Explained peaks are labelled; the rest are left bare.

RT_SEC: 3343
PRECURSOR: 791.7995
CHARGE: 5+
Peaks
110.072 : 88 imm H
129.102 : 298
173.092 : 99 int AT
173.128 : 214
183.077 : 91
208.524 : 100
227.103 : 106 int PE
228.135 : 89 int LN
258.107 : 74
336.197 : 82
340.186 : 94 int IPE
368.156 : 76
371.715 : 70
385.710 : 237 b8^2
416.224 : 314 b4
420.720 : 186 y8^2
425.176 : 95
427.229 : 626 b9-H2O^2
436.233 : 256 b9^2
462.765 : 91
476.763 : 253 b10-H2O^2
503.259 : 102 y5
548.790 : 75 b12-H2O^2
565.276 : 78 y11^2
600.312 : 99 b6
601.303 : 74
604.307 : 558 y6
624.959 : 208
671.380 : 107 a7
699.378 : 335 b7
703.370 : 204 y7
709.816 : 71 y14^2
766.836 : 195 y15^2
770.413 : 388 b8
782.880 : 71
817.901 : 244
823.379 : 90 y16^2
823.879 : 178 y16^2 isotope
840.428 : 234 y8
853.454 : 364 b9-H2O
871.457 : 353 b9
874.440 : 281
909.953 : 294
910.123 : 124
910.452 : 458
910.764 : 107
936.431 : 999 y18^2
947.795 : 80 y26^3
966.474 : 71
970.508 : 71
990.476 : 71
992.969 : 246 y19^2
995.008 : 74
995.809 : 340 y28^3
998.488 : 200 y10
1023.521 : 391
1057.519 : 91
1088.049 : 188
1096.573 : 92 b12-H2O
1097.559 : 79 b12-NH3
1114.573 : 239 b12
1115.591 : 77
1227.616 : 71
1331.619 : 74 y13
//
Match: TSRAPSVATVGSIC[Carbamidomethyl]DLNLKIPEINSSDMSAHVTSPSGR
P(correct): 99%
Calculated monoisotopic mass: 3953.9575 Da | Backbone bonds with an ion: 19 of 37 | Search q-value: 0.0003

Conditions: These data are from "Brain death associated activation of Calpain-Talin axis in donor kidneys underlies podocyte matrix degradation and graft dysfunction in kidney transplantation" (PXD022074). Sample source (organism): Homo sapiens. Recorded for this sample: run type: fraction series; material: kidney cortex biopsy, pooled; fraction: gel slice 04. The digestion used trypsin. What were the spectra measured on? Q Exactive HF.